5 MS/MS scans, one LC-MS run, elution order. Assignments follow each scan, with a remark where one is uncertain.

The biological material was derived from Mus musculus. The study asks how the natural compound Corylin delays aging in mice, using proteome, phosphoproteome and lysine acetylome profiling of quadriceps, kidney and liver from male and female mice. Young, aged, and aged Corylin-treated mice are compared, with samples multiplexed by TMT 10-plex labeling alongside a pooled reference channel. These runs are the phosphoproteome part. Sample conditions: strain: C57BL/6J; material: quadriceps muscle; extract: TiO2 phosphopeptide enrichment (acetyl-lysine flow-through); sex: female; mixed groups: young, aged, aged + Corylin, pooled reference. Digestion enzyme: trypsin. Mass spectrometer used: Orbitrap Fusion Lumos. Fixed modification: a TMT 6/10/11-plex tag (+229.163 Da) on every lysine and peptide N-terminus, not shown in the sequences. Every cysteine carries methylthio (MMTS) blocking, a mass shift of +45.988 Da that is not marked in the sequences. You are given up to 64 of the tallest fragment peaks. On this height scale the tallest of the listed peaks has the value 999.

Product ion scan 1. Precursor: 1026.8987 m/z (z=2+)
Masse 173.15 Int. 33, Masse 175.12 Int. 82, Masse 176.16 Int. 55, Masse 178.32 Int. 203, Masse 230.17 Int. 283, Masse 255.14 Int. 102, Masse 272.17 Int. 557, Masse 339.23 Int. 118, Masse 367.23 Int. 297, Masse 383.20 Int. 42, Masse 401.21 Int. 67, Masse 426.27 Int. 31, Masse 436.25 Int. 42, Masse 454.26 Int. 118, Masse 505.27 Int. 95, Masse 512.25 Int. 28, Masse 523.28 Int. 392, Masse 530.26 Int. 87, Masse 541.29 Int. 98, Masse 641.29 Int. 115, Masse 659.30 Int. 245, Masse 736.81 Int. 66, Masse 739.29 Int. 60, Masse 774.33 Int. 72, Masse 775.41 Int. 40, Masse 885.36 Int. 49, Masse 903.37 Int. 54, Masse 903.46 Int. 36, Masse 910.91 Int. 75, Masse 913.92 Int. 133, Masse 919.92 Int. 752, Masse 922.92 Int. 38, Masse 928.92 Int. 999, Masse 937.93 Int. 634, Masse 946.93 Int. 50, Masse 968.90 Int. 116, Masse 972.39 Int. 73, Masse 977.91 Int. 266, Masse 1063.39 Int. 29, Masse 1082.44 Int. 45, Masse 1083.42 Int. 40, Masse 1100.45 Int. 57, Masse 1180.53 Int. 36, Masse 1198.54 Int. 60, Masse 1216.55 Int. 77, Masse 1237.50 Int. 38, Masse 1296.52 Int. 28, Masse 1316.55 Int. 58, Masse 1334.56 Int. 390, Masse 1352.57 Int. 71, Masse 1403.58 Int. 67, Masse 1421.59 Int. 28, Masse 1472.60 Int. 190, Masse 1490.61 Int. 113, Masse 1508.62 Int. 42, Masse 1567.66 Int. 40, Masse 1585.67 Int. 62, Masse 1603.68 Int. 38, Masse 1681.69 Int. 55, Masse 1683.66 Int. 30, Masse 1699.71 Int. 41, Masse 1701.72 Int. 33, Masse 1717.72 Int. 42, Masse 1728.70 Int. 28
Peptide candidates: {"HSS(ph)PHQS(ph)EDEEEPR": "strong", "HS(ph)SPHQS(ph)EDEEEPR": "very weak"}
The fragments leave the site open.
Mass error: +0.1 ppm; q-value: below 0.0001; Neutral mass: 2051.783 Da
Marked peaks (top candidate): 175.12 [y1], 272.17 [y2], 401.21 [y3], 530.26 [y4], 659.30 [y5], 774.33 [y6], 903.37 [y7], 367.23 [b1], 454.26 [b2], 255.14 [y2-NH3], 383.20 [y3-H2O], 512.25 [y4-H2O], 641.29 [y5-H2O], 885.36 [y7-H2O], 972.39 [y8-H3PO4], 1100.45 [y9-H3PO4], 1237.50 [y10-H3PO4], 1334.56 [y11-H3PO4], 436.25 [b2-H2O], 523.28 [b3-H3PO4], 1296.52 [b9-H3PO4], 339.23 [a1], 426.27 [a2], 977.91 [prec-H3PO4²⁺], 230.17 [whole tag]

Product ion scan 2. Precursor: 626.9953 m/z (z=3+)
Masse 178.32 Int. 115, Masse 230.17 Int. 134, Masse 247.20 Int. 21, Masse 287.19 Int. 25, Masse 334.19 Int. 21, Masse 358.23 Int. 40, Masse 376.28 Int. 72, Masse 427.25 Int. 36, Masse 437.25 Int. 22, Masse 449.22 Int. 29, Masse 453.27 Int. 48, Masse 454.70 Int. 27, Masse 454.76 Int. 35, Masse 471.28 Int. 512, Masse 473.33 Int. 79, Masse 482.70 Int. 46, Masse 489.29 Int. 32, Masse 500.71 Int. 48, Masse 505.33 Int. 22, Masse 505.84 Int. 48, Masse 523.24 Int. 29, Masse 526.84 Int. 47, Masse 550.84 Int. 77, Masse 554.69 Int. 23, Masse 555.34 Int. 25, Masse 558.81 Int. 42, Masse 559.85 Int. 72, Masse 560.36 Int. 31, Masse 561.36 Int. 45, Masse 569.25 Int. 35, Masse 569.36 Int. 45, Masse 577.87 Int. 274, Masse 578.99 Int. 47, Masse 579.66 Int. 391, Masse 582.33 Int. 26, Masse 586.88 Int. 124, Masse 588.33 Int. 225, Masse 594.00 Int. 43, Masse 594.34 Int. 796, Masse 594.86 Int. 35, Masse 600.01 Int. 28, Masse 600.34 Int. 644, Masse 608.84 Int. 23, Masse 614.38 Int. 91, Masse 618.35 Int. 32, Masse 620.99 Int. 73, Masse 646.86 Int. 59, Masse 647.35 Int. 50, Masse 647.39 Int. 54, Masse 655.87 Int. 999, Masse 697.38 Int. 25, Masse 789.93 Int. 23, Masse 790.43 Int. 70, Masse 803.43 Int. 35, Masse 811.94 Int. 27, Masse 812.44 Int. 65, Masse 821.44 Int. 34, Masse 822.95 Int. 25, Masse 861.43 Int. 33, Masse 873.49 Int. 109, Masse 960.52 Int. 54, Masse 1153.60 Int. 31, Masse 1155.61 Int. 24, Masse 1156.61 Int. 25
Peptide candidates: {"GTT(ph)PPRSPESSPK": "strong"}
Mass error: -0.7 ppm; Neutral mass: 1877.964 Da
Marked peaks: 376.28 [y1], 473.33 [y2], 560.36 [y3], 647.39 [y4], 873.49 [y6], 437.25 [y6²⁺], 960.52 [y7], 558.81 [y8²⁺], 655.87 [y10²⁺], 287.19 [b1], 569.25 [b3], 646.86 [y10-H2O²⁺], 647.35 [y10-NH3²⁺], 697.38 [y11-H3PO4²⁺], 471.28 [b3-H3PO4], 454.76 [b7-H3PO4²⁺], 594.34 [prec-H3PO4³⁺], 620.99 [prec-H2O³⁺], 230.17 [whole tag]

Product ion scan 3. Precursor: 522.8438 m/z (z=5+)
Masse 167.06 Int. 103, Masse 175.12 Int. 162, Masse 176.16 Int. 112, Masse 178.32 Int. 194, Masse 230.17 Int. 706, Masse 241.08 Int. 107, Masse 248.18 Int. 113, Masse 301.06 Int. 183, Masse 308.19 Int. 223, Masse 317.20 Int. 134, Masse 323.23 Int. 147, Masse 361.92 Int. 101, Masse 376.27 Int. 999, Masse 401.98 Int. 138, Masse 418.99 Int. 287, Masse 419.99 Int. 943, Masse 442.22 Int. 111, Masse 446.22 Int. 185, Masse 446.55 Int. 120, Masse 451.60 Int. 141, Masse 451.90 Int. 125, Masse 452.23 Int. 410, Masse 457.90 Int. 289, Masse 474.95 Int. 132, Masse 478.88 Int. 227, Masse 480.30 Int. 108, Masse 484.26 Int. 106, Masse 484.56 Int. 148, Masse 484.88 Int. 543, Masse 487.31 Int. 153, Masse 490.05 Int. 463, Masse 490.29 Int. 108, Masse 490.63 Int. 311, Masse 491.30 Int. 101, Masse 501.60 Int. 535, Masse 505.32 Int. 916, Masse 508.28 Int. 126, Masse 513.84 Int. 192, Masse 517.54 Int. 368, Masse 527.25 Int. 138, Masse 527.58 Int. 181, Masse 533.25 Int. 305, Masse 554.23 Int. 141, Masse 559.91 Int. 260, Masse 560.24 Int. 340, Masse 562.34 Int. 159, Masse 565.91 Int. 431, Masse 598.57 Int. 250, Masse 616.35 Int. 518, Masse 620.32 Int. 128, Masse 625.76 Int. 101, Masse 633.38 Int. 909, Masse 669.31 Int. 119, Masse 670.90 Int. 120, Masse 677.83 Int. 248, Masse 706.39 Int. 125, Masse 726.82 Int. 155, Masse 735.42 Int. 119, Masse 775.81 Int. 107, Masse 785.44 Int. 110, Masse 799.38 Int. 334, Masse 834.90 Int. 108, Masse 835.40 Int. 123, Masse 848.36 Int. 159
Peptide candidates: {"SRS(ph)SS(ph)RAEANDQDAIQEK": "very weak", "SRSS(ph)S(ph)RAEANDQDAIQEK": "very weak", "SRS(ph)S(ph)SRAEANDQDAIQEK": "very weak"}
The fragments leave the site open.
Neutral mass: 2609.183 Da
Marked peaks (top candidate): 376.27 [y1], 505.32 [y2], 633.38 [y3], 317.20 [b1], 625.76 [b8²⁺], 775.81 [b11²⁺], 517.54 [b11³⁺], 598.57 [b13³⁺], 487.31 [y2-H2O], 616.35 [y3-NH3], 308.19 [y3-H2O²⁺], 669.31 [b10-H3PO4²⁺], 726.82 [b11-H3PO4²⁺], 848.36 [b13-H3PO4²⁺], 230.17 [whole tag]

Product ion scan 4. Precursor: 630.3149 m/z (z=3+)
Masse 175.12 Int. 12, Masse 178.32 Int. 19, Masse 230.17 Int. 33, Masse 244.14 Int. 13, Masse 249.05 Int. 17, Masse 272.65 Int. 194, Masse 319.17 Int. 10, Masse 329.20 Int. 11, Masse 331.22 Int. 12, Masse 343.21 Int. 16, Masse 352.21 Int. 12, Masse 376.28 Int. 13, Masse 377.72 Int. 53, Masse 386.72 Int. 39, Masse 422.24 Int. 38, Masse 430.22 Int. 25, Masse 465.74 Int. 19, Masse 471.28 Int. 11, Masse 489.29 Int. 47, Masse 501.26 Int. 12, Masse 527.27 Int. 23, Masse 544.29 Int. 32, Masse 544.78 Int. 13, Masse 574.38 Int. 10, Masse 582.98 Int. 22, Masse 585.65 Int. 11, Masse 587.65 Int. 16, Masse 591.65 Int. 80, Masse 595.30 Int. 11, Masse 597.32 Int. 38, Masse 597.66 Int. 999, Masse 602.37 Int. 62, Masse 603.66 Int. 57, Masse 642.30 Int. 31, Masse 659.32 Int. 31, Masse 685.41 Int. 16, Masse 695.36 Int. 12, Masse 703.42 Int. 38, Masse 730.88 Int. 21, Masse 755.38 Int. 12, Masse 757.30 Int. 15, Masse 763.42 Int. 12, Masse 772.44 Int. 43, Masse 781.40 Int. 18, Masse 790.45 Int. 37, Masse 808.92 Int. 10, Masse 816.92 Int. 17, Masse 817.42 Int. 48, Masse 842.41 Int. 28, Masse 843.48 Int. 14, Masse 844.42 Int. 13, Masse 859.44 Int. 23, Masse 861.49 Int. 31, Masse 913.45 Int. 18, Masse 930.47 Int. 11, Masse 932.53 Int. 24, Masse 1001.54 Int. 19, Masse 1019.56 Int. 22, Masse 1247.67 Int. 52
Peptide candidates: {"TASLTSAASIDGSRS(ph)R": "moderate", "TASLTSAASIDGS(ph)RSR": "very weak"}
The fragments leave the site open.
Neutral mass: 1887.923 Da
Marked peaks (top candidate): 175.12 [y1], 757.30 [y6], 331.22 [b1], 489.29 [b3], 602.37 [b4], 703.42 [b5], 790.45 [b6], 861.49 [b7], 932.53 [b8], 1019.56 [b9], 1247.67 [b11], 244.14 [y2-H3PO4], 544.29 [y5-H3PO4], 272.65 [y5-H3PO4²⁺], 659.32 [y6-H3PO4], 859.44 [y8-H3PO4], 430.22 [y8-H3PO4²⁺], 930.47 [y9-H3PO4], 465.74 [y9-H3PO4²⁺], 501.26 [y10-H3PO4²⁺], 544.78 [y11-H3PO4²⁺], 595.30 [y12-H3PO4²⁺], 695.36 [y14-H3PO4²⁺], 730.88 [y15-H3PO4²⁺], 471.28 [b3-H2O], 685.41 [b5-H2O], 772.44 [b6-H2O], 843.48 [b7-H2O], 1001.54 [b9-H2O], 808.92 [b15-H3PO4²⁺], 574.38 [a4], 597.66 [prec-H3PO4³⁺], 230.17 [whole tag]

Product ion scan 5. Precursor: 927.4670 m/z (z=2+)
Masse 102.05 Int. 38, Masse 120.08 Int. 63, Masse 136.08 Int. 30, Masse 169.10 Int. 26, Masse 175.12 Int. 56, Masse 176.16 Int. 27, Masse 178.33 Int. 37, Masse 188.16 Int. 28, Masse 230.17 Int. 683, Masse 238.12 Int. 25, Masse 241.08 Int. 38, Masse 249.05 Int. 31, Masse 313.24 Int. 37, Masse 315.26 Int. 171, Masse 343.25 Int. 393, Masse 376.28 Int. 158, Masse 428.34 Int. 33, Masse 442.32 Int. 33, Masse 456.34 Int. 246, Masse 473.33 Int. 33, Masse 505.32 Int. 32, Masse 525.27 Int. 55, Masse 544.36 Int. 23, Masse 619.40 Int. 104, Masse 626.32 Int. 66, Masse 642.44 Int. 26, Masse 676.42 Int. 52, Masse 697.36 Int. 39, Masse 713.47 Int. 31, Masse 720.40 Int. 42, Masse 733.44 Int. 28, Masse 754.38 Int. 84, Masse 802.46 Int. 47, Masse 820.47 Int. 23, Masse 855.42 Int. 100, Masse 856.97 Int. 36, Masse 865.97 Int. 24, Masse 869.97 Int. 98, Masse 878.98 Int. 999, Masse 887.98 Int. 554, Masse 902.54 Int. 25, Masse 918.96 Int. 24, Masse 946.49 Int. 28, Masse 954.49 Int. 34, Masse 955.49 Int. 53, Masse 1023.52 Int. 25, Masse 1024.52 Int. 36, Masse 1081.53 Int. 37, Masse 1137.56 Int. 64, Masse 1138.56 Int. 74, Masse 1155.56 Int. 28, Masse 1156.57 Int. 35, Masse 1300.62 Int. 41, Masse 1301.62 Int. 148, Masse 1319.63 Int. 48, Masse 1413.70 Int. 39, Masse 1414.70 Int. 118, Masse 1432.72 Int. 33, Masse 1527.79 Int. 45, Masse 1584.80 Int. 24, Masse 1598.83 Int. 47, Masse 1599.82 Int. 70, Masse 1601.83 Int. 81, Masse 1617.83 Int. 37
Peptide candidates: {"IIYGGS(ph)VTGATCK": "very strong"}
Mass error: -2.1 ppm; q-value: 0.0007; Neutral mass: 1852.919 Da
Marked peaks: 376.28 [y1], 525.27 [y2], 626.32 [y3], 697.36 [y4], 754.38 [y5], 855.42 [y6], 954.49 [y7], 343.25 [b1], 456.34 [b2], 619.40 [b3], 676.42 [b4], 733.44 [b5], 1023.52 [y8-H3PO4], 1137.56 [y10-H3PO4], 1300.62 [y11-H3PO4], 1413.70 [y12-H3PO4], 802.46 [b6-H3PO4], 315.26 [a1], 428.34 [a2], 136.08 [Imm-Y], 230.17 [whole tag], 1138.56 [y10-H3PO4 13C]